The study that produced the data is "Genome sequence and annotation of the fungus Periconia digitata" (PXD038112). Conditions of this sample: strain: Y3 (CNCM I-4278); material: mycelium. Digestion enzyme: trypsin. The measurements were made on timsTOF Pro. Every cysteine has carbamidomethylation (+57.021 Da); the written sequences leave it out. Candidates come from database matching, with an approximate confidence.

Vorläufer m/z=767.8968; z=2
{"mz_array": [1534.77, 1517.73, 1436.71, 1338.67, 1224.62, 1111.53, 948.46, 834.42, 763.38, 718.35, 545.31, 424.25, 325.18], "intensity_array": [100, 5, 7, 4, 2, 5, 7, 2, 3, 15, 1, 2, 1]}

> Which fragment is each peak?
PNL internal: 325.18
b4: 424.25
y4: 545.31
y12^2: 718.35
y6: 763.38
y7: 834.42
y8: 948.46
y9: 1111.53
y10: 1224.62
y11: 1338.67
parent: 1534.77

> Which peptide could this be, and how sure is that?
VPNLYNASMWALR [0.99]

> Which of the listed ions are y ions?
y4, y6, y7, y8, y9, y10, y11 and y12.